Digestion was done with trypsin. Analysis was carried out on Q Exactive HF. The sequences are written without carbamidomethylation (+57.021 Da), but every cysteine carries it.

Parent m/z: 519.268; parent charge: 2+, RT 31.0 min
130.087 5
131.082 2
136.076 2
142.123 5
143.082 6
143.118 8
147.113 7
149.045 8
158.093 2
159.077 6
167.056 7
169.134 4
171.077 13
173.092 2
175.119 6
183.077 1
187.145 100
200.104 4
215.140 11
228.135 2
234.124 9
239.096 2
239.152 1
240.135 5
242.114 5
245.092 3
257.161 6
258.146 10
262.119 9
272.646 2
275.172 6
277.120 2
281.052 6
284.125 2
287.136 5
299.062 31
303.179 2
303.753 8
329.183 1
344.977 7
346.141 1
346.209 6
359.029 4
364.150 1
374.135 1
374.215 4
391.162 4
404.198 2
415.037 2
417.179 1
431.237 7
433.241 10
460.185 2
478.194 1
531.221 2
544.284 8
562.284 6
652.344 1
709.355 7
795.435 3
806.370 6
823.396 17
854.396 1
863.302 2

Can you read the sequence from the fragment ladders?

With m/z 519.268 and charge 2+, the precursor has a neutral mass of 1036.521 Da.

Stepping through the y ions from the C-terminus, beginning from water plus a proton (19.018):
y1 147.113: +128.095 = K
y2 275.172: +128.059 = Q
y3 346.209: +71.037 = A
y4 433.241: +87.032 = S
y5 562.284: +129.043 = E
y6 709.355: +147.071 = F
y7 823.396: +114.041 = N
Gap from the last y ion to MH+: 214.13 = possibly L/I + T

b ladder as read from the N-terminus, with a proton (1.007) as the base:
b2 215.140: +214.133 = possibly L/I + T
b3 329.183: +114.043 = N

Reading, N- to C-terminus: <gap 214.133>NFESAQK (unresolved stretches are given as masses).

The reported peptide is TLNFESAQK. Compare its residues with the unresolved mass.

The gap of 214.133 is TL, calculated 214.132.
Whole peptide: calculated 1036.519 Da, measured 1036.521.

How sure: 99%
Matched peaks:
147.113	y1 +K
275.172	y2 +Q
346.209	y3 +A
433.241	y4 +S
562.284	y5 +E
709.355	y6 +F
823.396	y7 +N
215.140	b2 +TL
329.183	b3 +N
130.087	y1-NH3
257.161	y2-H2O
258.146	y2-NH3
806.370	y7-NH3
187.145	a2
131.082	internal SA-CO
159.077	internal SA
200.104	internal AQ
228.135	internal LN
234.124	internal NF-CO
262.119	internal NF
277.120	internal FE
287.136	internal SAQ
346.141	internal FES-H2O
364.150	internal FES
391.162	internal NFE
478.194	internal NFES